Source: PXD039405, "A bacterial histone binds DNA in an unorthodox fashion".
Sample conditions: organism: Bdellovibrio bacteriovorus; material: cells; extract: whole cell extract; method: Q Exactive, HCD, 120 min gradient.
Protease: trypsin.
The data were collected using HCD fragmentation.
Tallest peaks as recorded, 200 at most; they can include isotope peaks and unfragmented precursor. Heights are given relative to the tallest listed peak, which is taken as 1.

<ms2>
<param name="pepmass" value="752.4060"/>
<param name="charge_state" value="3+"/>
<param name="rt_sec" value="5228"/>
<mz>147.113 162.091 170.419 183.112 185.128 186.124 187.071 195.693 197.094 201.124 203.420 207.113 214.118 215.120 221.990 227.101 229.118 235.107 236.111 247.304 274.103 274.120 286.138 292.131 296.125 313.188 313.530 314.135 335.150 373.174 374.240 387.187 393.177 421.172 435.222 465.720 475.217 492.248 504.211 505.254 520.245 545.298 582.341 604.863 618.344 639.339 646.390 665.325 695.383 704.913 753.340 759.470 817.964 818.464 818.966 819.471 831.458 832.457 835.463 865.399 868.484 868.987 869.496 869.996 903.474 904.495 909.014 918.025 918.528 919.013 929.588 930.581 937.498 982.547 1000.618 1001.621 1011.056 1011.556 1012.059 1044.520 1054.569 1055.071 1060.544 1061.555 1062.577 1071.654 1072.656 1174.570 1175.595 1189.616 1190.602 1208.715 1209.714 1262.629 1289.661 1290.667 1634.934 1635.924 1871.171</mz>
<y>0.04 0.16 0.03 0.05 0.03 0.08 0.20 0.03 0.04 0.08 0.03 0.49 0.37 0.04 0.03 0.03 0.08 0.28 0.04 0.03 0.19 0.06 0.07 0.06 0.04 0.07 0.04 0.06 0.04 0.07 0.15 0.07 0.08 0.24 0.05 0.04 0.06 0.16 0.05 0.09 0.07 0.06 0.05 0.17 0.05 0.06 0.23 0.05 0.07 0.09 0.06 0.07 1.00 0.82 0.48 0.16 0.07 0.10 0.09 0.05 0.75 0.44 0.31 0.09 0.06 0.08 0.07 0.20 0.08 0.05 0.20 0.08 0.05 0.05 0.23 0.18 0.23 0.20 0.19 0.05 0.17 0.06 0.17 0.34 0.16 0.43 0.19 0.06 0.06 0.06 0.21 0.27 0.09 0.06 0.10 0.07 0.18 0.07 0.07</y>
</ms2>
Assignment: FSGEVTPESLHAAGLISK[Carbamidomethyl]GAVK
Reliability: 70%
Also possible: another sequence or form (confidence 30%)
Marked peaks: 817.96 [y16++] | 818.46 [y16++ 13C] | 868.48 [y17++] | 207.11 [a2] | 818.97 [y16++ 13C2] | 868.99 [y17++ 13C] | 1071.65 [y11] | 869.50 [y17++ 13C2] | 235.11 [b2] | 1208.72 [y12] | 421.17 [b4] | 1011.06 [y20++] | 646.39 [y6] | 1000.62 [y10] | 1011.56 [y20++ 13C] | 918.03 [y18++] | 929.59 [y9] | 187.07 [int GE] | 1012.06 [y20++ 13C2] | 274.10 [int SGE] | 1072.66 [y11 13C] | 1634.93 [y16] | 1001.62 [y10 13C] | 604.86 [y12++] | 1054.57 [y21++] | 819.47 [y16++ 13C3] | 492.25 [a5] | 374.24 [y4] | 1209.71 [y12 13C] | 870.00 [y17++ 13C3] | 704.91 [y14++] | 201.12 [int VT] | 918.53 [y18++ 13C] | 393.18 [a4] | 229.12 [int EV] | 1635.92 [y16 13C] | 373.17 [int SGEV] | 286.14 [int GEV] | 520.25 [b5] | 313.19 [int AAGL] | 759.47 [y7] | 909.01 [y18-H2O++] | 387.19 [int GEVT] | 274.12 [b3-H2O] | 314.14 [int PES] | 1055.07 [y21++ 13C] | 292.13 [b3] | 982.55 [y19++] | 183.11 [int VT-H2O] | 296.13 [int PES-H2O] | 236.11 [b2 13C] | 147.11 [y1] | 227.10 [int PE]